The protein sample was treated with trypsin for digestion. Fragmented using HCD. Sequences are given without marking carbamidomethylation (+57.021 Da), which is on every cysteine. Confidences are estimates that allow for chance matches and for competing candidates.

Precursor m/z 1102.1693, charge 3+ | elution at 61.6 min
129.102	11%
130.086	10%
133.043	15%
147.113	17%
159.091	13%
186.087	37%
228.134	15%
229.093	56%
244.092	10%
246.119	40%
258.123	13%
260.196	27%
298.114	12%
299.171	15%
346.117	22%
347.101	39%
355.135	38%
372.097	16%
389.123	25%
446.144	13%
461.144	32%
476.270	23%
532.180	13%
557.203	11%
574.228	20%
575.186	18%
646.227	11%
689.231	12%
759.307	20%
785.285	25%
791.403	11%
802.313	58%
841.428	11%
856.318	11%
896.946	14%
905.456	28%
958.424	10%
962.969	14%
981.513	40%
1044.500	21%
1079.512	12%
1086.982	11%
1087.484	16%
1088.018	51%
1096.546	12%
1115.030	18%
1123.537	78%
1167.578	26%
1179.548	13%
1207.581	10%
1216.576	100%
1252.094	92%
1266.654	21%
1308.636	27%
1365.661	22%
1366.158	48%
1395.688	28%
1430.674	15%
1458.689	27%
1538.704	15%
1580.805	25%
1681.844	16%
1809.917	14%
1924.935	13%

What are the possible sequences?
(+43.01)-GQCGENLAWASYDQTGKEVADRWYSEIK - very strong, 99%

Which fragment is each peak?
147.113,y(1)
260.196,y(2)
476.270,y(4)
981.513,y(7)
1096.546,y(8)
1167.578,y(9)
1266.654,y(10)
1395.688,y(11)
1580.805,y(13)
1681.844,y(14)
841.428,y(14)^2
1809.917,y(15)
905.456,y(15)^2
1924.935,y(16)
962.969,y(16)^2
1044.500,y(17)^2
1088.018,y(18)^2
1123.537,y(19)^2
1216.576,y(20)^2
1252.094,y(21)^2
1308.636,y(22)^2
1365.661,y(23)^2
1458.689,y(25)^2
1538.704,y(26)^2
229.093,b(2)
389.123,b(3)
446.144,b(4)
575.186,b(5)
689.231,b(6)
802.313,b(7)
129.102,y(1)-H2O
130.086,y(1)-NH3
1079.512,y(8)-NH3
896.946,y(15)-NH3^2
1115.030,y(19)-NH3^2
1207.581,y(20)-H2O^2
372.097,b(3)-NH3
785.285,b(7)-NH3
856.318,b(8)-NH3
228.134,int NL
244.092,int EN
258.123,int AW
299.171,int NLA
346.117,int QCG
347.101,int CGE
461.144,int CGEN
133.043,immonium C(cam)
159.091,immonium W
1366.158,y(23)^2 13C

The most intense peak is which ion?
The peak at m/z 1216.576 comes from y(20)^2, that is, the last 20 residues (WASYDQTGKEVADRWYSEIK), charge 2+.